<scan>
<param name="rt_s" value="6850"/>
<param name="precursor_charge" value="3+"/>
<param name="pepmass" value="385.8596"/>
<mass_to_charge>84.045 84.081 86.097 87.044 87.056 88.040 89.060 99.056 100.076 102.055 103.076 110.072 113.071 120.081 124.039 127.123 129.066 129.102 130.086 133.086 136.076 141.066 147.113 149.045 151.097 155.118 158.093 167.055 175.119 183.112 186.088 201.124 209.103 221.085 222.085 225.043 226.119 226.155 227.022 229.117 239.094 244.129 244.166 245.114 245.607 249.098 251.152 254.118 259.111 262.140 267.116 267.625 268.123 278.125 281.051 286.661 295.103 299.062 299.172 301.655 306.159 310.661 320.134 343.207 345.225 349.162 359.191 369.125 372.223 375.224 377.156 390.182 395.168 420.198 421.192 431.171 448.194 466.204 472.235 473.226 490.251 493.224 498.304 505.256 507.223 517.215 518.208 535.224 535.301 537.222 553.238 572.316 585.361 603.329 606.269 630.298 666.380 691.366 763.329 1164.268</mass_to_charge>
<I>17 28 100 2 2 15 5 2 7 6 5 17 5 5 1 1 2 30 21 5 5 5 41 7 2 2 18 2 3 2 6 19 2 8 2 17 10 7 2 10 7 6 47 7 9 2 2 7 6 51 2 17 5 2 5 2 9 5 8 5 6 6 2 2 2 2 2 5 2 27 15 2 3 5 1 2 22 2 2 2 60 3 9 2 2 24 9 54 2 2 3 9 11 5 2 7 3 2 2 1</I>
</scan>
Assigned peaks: y1 (147.113), y2 (262.140), y3 (375.224), y4 (490.251), y5 (603.329), b3 (395.168), b4 (466.204), b5 (553.238), y1-H2O (129.102), y1-NH3 (130.086), y2-H2O (244.129), y2-NH3 (245.114), y4-NH3 (473.226), y9-NH3++ (505.256), b3-H2O (377.156), b4-H2O (448.194), b5-H2O (535.224), a1 (102.055), internal SL-H2O (183.112), internal SL (201.124), internal HA (209.103), internal LD (229.117), Imm-E-H2O (84.045), Imm-K-NH3 (84.081), Imm-L/I (86.097), Imm-D (88.040), Imm-H (110.072)
Top hit: EQHASLDLDK (confident)
PTMs: none; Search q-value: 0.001; Organism: Helicobacter pylori; Stretches of unproven order: E1-H3

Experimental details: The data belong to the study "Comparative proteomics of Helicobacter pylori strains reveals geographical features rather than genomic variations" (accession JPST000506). Conditions of this sample: organism: Helicobacter pylori. Proteins were digested with trypsin.